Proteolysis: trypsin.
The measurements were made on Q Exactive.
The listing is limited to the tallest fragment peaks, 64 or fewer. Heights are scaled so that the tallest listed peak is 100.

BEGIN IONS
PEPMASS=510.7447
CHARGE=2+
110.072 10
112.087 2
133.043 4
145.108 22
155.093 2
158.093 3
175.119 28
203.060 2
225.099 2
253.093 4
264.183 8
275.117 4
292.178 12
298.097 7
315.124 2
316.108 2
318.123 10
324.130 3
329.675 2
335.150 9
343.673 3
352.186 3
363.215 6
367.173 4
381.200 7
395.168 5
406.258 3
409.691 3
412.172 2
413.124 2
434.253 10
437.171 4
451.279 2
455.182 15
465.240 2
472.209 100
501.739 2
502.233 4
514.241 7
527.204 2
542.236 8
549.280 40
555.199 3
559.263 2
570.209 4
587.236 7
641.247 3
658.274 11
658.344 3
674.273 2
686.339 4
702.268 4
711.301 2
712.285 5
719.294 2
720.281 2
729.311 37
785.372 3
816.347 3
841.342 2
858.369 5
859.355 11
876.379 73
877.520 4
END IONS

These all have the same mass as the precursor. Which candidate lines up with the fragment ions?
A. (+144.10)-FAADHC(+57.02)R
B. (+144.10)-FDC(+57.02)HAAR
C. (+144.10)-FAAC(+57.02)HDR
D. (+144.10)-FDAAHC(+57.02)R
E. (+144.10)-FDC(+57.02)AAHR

(A)

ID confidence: firm, 99%
Identified fragments:
110.072 → immonium H
112.087 → immonium R-NH3
133.043 → immonium C(cam)
145.108 → whole tag
158.093 → y1-NH3
175.119 → y1
225.099 → int. DH-CO
253.093 → int. DH
264.183 → a1
292.178 → b1
298.097 → int. HC(+57.02)
318.123 → y2-NH3
324.130 → int. ADH
335.150 → y2
343.673 → b5(2+)
363.215 → b2
395.168 → int. AADH
406.258 → a3
413.124 → int. DHC(+57.02)
434.253 → b3
455.182 → y3-NH3
472.209 → y3
501.739 → parent-H2O(2+)
502.233 → parent-NH3(2+)
549.280 → b4
570.209 → y4-NH3
587.236 → y4
641.247 → y5-NH3
658.274 → y5
658.344 → a5
686.339 → b5
711.301 → y6-H2O
712.285 → y6-NH3
729.311 → y6